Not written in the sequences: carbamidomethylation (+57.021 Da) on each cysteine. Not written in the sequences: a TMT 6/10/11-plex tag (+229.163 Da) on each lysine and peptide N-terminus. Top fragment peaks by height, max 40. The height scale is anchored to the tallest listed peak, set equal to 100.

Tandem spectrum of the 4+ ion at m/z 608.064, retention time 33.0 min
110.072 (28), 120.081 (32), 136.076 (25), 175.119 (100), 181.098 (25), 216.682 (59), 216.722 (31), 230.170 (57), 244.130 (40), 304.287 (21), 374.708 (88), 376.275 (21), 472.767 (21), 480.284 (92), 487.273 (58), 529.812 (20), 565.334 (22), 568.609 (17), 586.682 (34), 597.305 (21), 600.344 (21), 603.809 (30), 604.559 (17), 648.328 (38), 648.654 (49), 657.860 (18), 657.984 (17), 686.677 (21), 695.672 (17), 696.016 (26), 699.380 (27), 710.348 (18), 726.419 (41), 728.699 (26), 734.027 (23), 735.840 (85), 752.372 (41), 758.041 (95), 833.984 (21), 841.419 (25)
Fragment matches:
ion	m/z
y1	175.119
y7	726.419
y13(2+)	735.840
y15(3+)	648.328
y16(3+)	686.677
y17(3+)	710.348
b3	487.273
b5(2+)	480.284
prec-17(4+)	603.809
imm(F)	120.081
tag ion	230.170
Proposed peptide: AADKDNCFATEGPNLVAR and a sodium ion in place of a proton (+21.982 Da), position not fixed by the fragments (confidence 40%)
Measured neutral mass: 2428.227 Da

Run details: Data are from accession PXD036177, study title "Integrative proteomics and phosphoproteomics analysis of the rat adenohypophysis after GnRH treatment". This sample is of Rattus norvegicus origin. Sample conditions: material: adenohypophysis; multiplexed conditions: negative control and GnRH (gonadorelin) treated. The digesting enzyme was trypsin. Fragmentation by HCD; spectra measured on Q Exactive HF.